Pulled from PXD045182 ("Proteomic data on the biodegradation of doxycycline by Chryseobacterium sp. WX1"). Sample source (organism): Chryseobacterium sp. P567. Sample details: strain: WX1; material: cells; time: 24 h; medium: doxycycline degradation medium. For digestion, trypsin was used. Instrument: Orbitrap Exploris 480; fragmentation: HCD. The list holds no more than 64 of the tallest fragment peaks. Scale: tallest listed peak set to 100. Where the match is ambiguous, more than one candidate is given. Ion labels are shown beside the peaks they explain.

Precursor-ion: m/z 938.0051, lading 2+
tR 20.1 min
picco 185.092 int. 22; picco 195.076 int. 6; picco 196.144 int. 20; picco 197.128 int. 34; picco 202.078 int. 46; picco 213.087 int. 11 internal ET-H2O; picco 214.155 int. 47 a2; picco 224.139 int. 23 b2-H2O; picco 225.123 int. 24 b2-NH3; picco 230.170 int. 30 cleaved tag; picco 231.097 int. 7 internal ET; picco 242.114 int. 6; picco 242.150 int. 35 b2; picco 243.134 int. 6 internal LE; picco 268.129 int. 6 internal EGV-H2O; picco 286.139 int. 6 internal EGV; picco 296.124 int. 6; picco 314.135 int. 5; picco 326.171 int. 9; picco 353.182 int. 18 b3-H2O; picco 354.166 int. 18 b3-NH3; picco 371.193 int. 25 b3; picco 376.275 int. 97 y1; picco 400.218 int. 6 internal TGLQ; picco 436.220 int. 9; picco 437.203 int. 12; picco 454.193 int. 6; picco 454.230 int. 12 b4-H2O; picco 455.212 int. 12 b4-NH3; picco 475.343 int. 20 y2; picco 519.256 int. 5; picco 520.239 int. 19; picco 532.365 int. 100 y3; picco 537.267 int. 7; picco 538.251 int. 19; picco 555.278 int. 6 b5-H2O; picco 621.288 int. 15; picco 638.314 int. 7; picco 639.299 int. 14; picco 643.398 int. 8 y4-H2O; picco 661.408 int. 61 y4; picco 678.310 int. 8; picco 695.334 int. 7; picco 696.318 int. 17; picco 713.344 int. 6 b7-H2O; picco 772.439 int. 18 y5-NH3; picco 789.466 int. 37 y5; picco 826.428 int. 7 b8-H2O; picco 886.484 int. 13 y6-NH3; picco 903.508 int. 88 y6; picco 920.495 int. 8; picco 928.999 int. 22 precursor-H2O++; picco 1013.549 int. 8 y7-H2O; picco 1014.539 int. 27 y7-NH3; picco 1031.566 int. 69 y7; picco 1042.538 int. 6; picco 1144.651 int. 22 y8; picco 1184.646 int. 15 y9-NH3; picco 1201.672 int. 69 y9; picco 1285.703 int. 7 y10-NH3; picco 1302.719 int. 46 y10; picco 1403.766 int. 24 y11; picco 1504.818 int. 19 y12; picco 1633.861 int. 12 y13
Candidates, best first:
  QLETTTGLQNQEGVK(+229.16) [very strong]
Mods: a TMT 6/10/11-plex tag on K15
Chemical formula: C76[13C]4H136N21[15N]O29
Calculated mass: 1873.9948 Da
Error: +0.4 ppm
Backbone bonds with an ion: 13 of 14
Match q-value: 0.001
From protein: TonB family protein (EU348_01930, A0A411DI79)
Position in protein: 134-148
Order taken from the database: Q1-L2